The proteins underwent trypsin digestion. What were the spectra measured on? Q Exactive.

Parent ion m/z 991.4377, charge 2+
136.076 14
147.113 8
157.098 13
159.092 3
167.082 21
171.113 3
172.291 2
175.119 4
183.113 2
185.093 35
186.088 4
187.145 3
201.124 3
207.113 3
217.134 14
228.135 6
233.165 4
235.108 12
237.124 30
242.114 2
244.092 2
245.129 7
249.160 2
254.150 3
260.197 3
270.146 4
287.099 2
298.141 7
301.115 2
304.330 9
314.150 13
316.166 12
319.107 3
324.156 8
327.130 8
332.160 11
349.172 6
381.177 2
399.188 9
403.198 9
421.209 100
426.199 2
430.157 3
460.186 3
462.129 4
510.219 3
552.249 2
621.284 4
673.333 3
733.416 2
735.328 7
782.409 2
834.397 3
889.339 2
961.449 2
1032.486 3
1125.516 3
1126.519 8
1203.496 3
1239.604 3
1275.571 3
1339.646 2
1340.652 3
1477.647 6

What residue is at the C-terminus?
That is alanine (A).

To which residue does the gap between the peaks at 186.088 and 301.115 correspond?
Here the gap is 115.027, a match for aspartate (D) with its residue mass of 115.027.

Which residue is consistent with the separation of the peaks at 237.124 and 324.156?
The two peaks differ by 87.032; this matches serine (S), residue mass 87.032.

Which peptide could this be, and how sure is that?
GQDEC(cam)GIESQVVAGMPSFA
Reliability: 99%

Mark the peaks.
186.088 -> b2, 228.135 -> int VAG, 237.124 -> y2, 301.115 -> b3, 314.150 -> int PSF-18, 324.156 -> y3, 332.160 -> int PSF, 403.198 -> y4-18, 421.209 -> y4, 430.157 -> b4, 460.186 -> int EC(cam)GI, 462.129 -> int DEC(cam)G, 552.249 -> y5, 889.339 -> b8, 1203.496 -> b11

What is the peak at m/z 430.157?
The m/z 430.157 peak is b4, meaning the first 4 residues (GQDE), charge 1+.

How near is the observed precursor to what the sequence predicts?
The calculated m/z comes out at 991.4351, for an error of +2.6 ppm.

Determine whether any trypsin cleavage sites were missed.
None were missed.